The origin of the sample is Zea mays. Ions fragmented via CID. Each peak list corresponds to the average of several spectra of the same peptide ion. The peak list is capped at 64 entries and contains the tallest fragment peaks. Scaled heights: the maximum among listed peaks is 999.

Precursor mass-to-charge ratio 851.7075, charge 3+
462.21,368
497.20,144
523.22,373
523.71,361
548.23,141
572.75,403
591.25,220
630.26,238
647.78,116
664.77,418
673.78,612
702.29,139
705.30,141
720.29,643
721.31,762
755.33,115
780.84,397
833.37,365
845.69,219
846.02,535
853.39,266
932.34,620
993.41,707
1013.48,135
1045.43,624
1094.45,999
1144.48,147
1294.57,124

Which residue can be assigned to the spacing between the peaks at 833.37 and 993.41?
Difference 160.04, in line with cysteine (C) with carbamidomethylation (residue mass 160.03).

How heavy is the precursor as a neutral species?
2552.101 Da; that is (m/z − 1.00728) times 3.

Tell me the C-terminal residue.
Lysine [K].

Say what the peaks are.
- 462.21: y(4)
- 497.20: y(8) 2+
- 523.22: b(8) 2+
- 523.71: b(8) 2+ M+1
- 572.75: b(9) 2+
- 591.25: y(5)
- 630.26: b(10) 2+
- 647.78: y(11) 2+
- 664.77: b(11)-H2O 2+
- 673.78: b(11) 2+
- 702.29: b(5)
- 705.30: y(12) 2+
- 720.29: y(6)
- 721.31: b(12)-H2O 2+
- 780.84: b(13) 2+
- 833.37: y(7)
- 845.69: precursor-H2O 3+
- 846.02: precursor-NH3 3+
- 932.34: b(7)
- 993.41: y(8)
- 1045.43: b(8)
- 1094.45: y(9)
- 1144.48: b(9)
- 1294.57: y(11)

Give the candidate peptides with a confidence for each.
REC[Carbamidomethyl]QQDDIVDSLTC[Carbamidomethyl]IEEGEEK
ID confidence: 0.99
Lower-ranked matches: none found

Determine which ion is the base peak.
The ion at m/z 1094.45 is y(9), corresponding to the last 9 residues (TCIEEGEEK), charge 1+.

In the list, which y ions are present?
y4, y5, y6, y7, y8, y9, y11 and y12.

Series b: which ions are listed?
b5, b7, b8, b9, b10, b11 and b13.